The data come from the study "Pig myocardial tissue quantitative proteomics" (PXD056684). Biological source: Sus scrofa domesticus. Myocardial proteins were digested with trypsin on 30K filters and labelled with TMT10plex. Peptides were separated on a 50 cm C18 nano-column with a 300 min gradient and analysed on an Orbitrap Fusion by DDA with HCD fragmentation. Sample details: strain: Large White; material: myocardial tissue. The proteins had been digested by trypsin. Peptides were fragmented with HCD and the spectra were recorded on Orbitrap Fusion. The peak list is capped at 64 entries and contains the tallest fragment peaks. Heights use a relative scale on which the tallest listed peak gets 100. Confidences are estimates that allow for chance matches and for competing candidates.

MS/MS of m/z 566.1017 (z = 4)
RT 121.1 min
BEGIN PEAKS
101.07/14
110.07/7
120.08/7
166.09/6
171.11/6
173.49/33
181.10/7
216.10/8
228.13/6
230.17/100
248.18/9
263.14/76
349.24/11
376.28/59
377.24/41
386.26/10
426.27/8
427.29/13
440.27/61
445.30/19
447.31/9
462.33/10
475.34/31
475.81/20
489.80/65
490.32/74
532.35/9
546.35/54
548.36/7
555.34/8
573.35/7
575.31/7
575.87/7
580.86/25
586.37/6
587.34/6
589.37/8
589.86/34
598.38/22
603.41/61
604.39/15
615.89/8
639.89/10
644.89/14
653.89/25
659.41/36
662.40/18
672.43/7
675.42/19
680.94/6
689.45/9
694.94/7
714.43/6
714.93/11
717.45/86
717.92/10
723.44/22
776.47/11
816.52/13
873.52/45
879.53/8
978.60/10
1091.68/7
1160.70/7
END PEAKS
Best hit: [+229.1629]-FILNVQSK[+229.1629]PTAEVK[+229.1629]
Assignment confidence: 0.99
Molecular formula: C96[13C]12H180N21[15N]3O27
Theoretical neutral mass: 2260.3763 Da
Mass error: +0.6 ppm
Bonds covered: 12 of 13
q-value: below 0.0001
Precursor neutral mass: 2260.378 Da
Ions assigned:
101.07,immonium Q
120.08,immonium F
216.10,int. QS
228.13,int. LN
230.17,cleaved tag
349.24,a1
376.28,y1
377.24,b1
427.29,int. SK[+229.1629]-H2O
445.30,int. SK[+229.1629]
462.33,a2
475.34,y2
490.32,b2
555.34,int. QSK[+229.1629]-H2O
573.35,int. QSK[+229.1629]
586.37,y3-H2O
603.41,b3
615.89,y7++
659.41,y8++
672.43,int. VQSK[+229.1629]
675.42,y4
689.45,a4
694.94,b8++
714.43,y9-H2O++
714.93,y9-NH3++
717.45,b4
723.44,y9++
776.47,y5
816.52,b5
873.52,y6